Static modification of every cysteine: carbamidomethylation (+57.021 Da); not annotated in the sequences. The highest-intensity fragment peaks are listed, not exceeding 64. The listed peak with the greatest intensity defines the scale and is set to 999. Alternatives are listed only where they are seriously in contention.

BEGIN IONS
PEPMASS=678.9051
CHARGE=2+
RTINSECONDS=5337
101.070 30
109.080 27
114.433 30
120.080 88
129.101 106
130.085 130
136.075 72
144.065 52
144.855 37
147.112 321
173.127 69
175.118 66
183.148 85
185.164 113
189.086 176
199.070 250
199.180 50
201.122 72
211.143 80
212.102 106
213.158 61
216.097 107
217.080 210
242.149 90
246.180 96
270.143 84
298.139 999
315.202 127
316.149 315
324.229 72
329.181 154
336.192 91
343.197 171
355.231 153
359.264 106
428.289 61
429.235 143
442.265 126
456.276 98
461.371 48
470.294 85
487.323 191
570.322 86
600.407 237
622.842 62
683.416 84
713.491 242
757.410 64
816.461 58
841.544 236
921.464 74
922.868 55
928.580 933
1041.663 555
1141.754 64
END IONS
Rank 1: DTVLSQIIQLVK [near certain, 99%]
Modifications: none
Chemical formula: C61H109N15O19
Cleavages seen: 10 of 11
Neutral mass: 1355.796 Da
Residues the ladder does not order: D1-T2
Fragment matches:
m/z 147.11: y1
m/z 246.18: y2
m/z 359.26: y3
m/z 487.32: y4
m/z 600.41: y5
m/z 713.49: y6
m/z 841.54: y7
m/z 928.58: y8
m/z 1041.66: y9
m/z 217.08: b2
m/z 316.15: b3
m/z 429.24: b4
m/z 757.41: b7
m/z 129.10: y1-H2O
m/z 130.09: y1-NH3
m/z 470.29: y4-NH3
m/z 456.28: y8-NH3++
m/z 199.07: b2-H2O
m/z 298.14: b3-H2O
m/z 189.09: a2
m/z 173.13: internal TV-CO
m/z 185.16: internal VL-CO
m/z 201.12: internal TV
m/z 213.16: internal VL
m/z 216.10: internal SQ
m/z 242.15: internal QI
m/z 329.18: internal LSQ
m/z 355.23: internal QII
m/z 442.27: internal LSQI
m/z 101.07: imm(Q)

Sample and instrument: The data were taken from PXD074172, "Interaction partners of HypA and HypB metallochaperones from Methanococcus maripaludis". The sample was taken from Methanococcus maripaludis. Sample conditions: material: Strep-Tactin affinity-purified protein complexes. The enzyme used for digestion was trypsin. The peptides were measured on Orbitrap Fusion Lumos.